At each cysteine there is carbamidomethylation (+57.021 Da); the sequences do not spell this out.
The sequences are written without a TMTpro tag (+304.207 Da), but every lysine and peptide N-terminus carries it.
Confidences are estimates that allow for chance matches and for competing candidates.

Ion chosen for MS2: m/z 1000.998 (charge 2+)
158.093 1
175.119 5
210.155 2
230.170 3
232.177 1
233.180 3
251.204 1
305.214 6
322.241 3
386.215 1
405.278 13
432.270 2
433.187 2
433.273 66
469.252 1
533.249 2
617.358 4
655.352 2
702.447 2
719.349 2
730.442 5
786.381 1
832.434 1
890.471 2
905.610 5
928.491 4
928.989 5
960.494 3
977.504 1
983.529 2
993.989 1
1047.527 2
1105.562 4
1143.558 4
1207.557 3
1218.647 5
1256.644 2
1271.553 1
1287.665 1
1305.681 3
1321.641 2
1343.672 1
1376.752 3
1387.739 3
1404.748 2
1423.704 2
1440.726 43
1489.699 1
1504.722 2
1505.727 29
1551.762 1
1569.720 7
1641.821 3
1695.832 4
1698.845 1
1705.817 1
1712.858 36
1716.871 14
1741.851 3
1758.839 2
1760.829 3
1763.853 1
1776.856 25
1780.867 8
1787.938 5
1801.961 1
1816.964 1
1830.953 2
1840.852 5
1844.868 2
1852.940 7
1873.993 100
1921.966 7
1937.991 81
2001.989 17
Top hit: QPSLCSQLSVM[Oxidation]QM[Oxidation]R
Certainty: firm
Modifications: oxidation on M11 and oxidation on M13; Elemental formula: C75[13C]7H142N22[15N]2O27S3; Intensity explained: 24%; Bonds covered: 10 of 13; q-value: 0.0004; Protein match: Blood vessel epicardial substance (BVES, A0A9F2MYN1); Neutral mass: 1999.981 Da
Peak labels: y1-NH3+ = 158.093; y1+ = 175.119; cleaved tag = 305.214; y3-CH4SO+ = 386.215; a1+ = 405.278; y3-NH3+ = 433.187; b1+ = 433.273; y4-CH4SO+ = 533.249; b3+ = 617.358; a4+ = 702.447; y6-CH4SO+ = 719.349; b4+ = 730.442; y7-CH4SO+ = 832.434; b5+ = 890.471; y8-CH4SO+ = 960.494; b6+ = 977.504; y9-CH4SO+ = 1047.527; b7+ = 1105.562; y10-CH4SO+ = 1207.557; b8+ = 1218.647; y10+ = 1271.553; b9-H2O+ = 1287.665; b9+ = 1305.681; a10+ = 1376.752; b10+ = 1404.748; y13-CH4SO+ = 1504.722

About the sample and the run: Sample origin: Python bivittatus. Sample conditions: material: heart ventricle tissue; mixed: pooled feeding timepoints (TMT multiplex). Digestion of the proteins employed trypsin. Instrument for these spectra: Q Exactive HF-X. The software merged each recognised isotope cluster into one peak at charge 1.